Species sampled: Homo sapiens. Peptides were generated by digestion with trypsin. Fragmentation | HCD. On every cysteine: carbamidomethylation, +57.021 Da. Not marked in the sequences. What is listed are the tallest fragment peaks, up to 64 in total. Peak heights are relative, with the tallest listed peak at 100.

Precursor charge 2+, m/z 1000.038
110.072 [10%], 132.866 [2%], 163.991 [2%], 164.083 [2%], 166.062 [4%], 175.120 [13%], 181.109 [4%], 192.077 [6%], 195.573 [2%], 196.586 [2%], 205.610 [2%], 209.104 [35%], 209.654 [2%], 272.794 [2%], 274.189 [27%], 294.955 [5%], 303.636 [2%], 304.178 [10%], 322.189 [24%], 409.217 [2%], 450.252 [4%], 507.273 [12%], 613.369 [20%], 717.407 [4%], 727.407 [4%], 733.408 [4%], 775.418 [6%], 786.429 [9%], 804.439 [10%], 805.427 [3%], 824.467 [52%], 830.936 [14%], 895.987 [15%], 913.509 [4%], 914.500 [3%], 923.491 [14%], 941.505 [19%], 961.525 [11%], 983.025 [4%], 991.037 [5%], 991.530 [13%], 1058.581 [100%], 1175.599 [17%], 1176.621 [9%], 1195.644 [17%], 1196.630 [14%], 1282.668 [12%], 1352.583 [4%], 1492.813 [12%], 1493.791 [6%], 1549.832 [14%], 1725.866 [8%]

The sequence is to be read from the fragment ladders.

For the precursor at m/z 1000.038 in charge state 2+, the neutral mass is 1998.061 Da.

y ladder as read from the C-terminus, with water plus a proton (19.018) as the base:
y1 175.120: +156.102 = R
y2 274.189: +99.069 = V
y? 613.369: +339.180 = a gap, left open
y? 727.407: +114.038 = N
y? 824.467: +97.060 = P
y? 961.525: +137.058 = H
y? 1058.581: +97.056 = P
y? 1195.644: +137.063 = H
y? 1282.668: +87.024 = S
y? 1492.813: +210.145 = a gap that fits L/I + P (order open)
y? 1549.832: +57.019 = G
Subtract the last y ion from the whole peptide (MH+): 449.24 = a gap, left open

b ions in order from the N-terminus, measured from a proton (1.007):
b2 209.104: +208.097 = a gap that fits A + H (order open)
b3 322.189: +113.085 = L/I
b4 450.252: +128.063 = Q
b5 507.273: +57.021 = G
b7 717.407: +210.134 = a gap that fits L/I + P (order open)
b8 804.439: +87.032 = S
b9 941.505: +137.066 = H

So far the sequence reads <208.097>LQG<210.134>SHPHPN<339.180>VR, with masses in place of the unread parts. Each L may be isoleucine.

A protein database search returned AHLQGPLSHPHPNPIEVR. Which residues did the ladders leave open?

208.097: AH, 208.096 by calculation
210.134: PL, 210.137 by calculation
339.180: PIE, 339.179 by calculation
Whole peptide: calculated 1998.055 Da, measured 1998.061.

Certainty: 99%
Peak identities:
y1: 175.120
y2: 274.189
y5: 613.369
y6: 727.407
y7: 824.467
y8: 961.525
y9: 1058.581
y10: 1195.644
y11: 1282.668
y13: 1492.813
y14: 1549.832
y14++: 775.418
y16++: 895.987
b2: 209.104
b3: 322.189
b4: 450.252
b5: 507.273
b7: 717.407
b8: 804.439
b9: 941.505
y15-NH3++: 830.936
b3-H2O: 304.178
b8-H2O: 786.429
b9-H2O: 923.491
a2: 181.109
a9: 913.509
prec-H2O++: 991.037
prec-NH3++: 991.530
immonium H: 110.072